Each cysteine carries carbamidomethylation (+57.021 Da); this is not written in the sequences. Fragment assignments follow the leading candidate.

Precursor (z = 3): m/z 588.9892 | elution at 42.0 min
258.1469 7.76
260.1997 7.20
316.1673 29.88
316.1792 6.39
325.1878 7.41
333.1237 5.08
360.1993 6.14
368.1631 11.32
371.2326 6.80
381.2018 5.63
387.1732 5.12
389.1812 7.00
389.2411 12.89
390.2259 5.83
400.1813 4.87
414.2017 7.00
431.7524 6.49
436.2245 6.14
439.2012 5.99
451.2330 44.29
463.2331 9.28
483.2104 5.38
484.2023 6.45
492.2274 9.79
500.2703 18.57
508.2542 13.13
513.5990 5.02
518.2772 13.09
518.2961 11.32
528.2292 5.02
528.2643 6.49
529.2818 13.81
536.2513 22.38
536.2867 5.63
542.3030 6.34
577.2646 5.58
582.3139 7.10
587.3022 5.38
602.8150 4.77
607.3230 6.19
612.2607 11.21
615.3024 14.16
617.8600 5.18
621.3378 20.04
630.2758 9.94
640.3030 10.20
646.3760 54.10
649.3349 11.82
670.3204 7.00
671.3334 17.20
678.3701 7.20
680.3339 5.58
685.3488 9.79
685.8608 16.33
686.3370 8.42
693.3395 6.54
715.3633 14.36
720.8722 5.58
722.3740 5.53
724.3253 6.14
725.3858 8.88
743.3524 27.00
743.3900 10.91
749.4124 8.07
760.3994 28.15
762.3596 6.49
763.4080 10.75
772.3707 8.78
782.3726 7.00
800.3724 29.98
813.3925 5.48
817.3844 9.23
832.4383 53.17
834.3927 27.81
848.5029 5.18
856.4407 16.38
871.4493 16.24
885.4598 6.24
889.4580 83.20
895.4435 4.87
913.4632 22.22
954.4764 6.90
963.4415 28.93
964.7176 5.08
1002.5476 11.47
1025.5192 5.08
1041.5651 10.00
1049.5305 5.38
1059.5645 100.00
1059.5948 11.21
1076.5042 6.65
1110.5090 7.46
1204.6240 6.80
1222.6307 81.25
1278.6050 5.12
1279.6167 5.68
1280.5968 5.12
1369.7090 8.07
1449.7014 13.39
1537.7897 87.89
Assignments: y2 260.1997, y3 389.2411, y4 518.2772, y5 646.3760, y6++ 381.2018, y7 832.4383, y8 889.4580, y9 1002.5476, y10 1059.5645, y11 1222.6307, y12 1369.7090, y12++ 685.3488, y13++ 720.8722, y14 1537.7897, b7 763.4080, y3-H2O 371.2326, y4-H2O 500.2703, y6-H2O 743.3900, y8-H2O 871.4493, y8-H2O++ 436.2245, y10-H2O 1041.5651, y11-H2O 1204.6240, y11-H2O++ 602.8150, y14-H2O++ 760.3994, internal KE 258.1469, internal PAF 316.1673, internal PAFYG 536.2513, internal PAFYGL 649.3349
Interpretation: VKPAFYGLGADKEELK [confident]
Formula: C82H129N19O24
Calculated mass: 1763.9458 Da
Explained intensity: 51%
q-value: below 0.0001
Protein: Zona pellucida sperm-binding protein 3 (si:ch211-67f13.7, A0A8C9X1A7)
Observed mass: 1763.946 Da
Order not shown by the fragments: V1-K2, L15-K16

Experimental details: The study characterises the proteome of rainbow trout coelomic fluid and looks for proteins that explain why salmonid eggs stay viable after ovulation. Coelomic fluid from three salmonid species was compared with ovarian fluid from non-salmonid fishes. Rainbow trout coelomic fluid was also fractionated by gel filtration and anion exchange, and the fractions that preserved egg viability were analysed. Digestion enzyme: trypsin. Instrument of acquisition: timsTOF Pro.